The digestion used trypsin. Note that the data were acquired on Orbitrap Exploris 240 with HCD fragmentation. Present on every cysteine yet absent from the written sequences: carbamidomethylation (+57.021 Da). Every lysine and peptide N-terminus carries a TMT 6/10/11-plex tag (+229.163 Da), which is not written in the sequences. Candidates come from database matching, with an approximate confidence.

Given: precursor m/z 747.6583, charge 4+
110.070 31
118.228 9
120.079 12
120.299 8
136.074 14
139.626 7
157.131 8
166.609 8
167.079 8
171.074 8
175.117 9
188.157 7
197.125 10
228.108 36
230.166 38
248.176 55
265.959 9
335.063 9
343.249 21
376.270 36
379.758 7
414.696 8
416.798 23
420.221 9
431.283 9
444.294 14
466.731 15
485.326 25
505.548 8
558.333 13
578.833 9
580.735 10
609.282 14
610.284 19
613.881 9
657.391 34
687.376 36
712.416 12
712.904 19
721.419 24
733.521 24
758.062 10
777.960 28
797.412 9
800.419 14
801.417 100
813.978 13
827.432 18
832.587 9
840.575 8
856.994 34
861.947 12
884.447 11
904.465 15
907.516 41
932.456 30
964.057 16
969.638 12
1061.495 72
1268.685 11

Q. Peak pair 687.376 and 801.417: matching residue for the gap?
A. Subtraction gives 114.041, which matches the residue mass of asparagine (N) (114.043).

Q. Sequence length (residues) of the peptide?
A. 20 residues in total.

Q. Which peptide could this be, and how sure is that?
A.
1. LTNENMEITSALQSEQHVKK (confident)

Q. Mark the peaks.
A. {"H immonium": 110.070, "whole tag": 230.166, "b1": 343.249, "y1": 376.270, "y3++": 416.798, "b2": 444.294, "y4++": 485.326, "b3": 558.333, "y6++": 613.881, "y7++": 657.391, "b4": 687.376, "y8-H2O++": 712.416, "y8-NH3++": 712.904, "y8++": 721.419, "y2": 733.521, "y9++": 777.960, "b5": 801.417, "y3": 832.587, "y11++": 856.994, "a6": 904.465, "y12++": 907.516, "b6": 932.456, "y13++": 964.057, "y4": 969.638, "b7": 1061.495}

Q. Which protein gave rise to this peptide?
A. Golgin subfamily A member 2 (Golga2, Q921M4), residues 559 to 578.

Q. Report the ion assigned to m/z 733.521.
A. The identity of the m/z 733.521 peak is y2: the last 2 residues (KK), charge 1+.

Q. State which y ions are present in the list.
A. y1, y2, y3, y4, y6, y7, y8, y9, y11, y12 and y13.

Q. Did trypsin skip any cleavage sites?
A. Count: 1. Location: after K19.